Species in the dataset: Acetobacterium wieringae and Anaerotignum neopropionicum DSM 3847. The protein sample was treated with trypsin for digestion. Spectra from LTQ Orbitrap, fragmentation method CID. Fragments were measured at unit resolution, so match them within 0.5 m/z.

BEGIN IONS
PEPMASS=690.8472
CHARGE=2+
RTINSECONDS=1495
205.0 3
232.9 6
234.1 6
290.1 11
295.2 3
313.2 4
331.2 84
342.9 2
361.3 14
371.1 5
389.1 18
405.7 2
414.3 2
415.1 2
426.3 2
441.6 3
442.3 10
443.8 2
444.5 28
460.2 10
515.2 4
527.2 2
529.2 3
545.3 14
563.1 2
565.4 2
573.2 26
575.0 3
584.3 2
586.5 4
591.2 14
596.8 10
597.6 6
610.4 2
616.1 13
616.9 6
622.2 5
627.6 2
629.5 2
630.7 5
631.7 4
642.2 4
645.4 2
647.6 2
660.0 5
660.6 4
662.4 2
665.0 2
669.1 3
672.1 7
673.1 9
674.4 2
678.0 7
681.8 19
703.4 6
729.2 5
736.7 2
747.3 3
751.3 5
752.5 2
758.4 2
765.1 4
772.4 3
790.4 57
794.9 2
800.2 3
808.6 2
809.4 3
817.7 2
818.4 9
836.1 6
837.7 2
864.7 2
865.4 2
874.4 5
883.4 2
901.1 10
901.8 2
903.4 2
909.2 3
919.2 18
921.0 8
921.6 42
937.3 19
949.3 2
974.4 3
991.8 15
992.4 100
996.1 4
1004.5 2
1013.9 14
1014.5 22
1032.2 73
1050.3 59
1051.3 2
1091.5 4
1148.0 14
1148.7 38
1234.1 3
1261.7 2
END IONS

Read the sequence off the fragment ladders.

Charge 2+ and m/z 690.8472 put the neutral mass of the precursor at 1379.680 Da.

y fragments, read from the C-terminus, starting with one water and one proton (19.018):
y? 331.2: +312.2 = a mass that would fit R + R
y? 444.5: +113.3 = L/I
y? 545.3: +100.8 = T
y? 616.1: +70.8 = A
y? 703.4: +87.3 = S
y? 790.4: +87.0 = S
y? 921.6: +131.2 = M
y? 992.4: +70.8 = A
y? 1091.5: +99.1 = V
y? 1148.7: +57.2 = G
End of the y ladder to MH+: 232.0 = a gap that could be M + T

Starting from a proton (1.007), the b series reads from the N-terminus:
b2 232.9: +231.9 = a gap that could be M + T
b3 290.1: +57.2 = G
b4 389.1: +99.0 = V
b5 460.2: +71.1 = A
b6 591.2: +131.0 = M
b? 937.3: +346.1 = a gap that could be C(+57.02) + W
b? 1050.3: +113.0 = L/I
Last b -> MH+ - H2O (whole peptide): 312.4 = a mass that would fit R + R

Together the steps give <gap 231.9>GVAMSSATL<gap 312.2>, with each open stretch written as its mass. I and L are not distinguished.

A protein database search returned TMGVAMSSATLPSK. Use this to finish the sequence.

231.9 = TM (calculated 232.088)
312.2 = PSK (calculated 312.180)
The whole peptide comes to 1379.679 Da, against 1379.680 measured.

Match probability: 99%
Assignments:
205.0	a2
232.9	b2
290.1	b3
313.2	y3-18
331.2	y3
361.3	a4
371.1	b4-18
389.1	b4
426.3	y4-18
442.3	b5-18
444.5	y4
460.2	b5
545.3	y5
573.2	b6-18
591.2	b6
616.1	y6
681.8	precursor-18^2
703.4	y7
747.3	b8-18
772.4	y8-18
790.4	y8
818.4	b9-18
903.4	y9-18
919.2	b10-18
921.6	y9
937.3	b10
974.4	y10-18
992.4	y10
1050.3	b11
1051.3	b11 iso1
1091.5	y11
1148.7	y12
1261.7	y13-18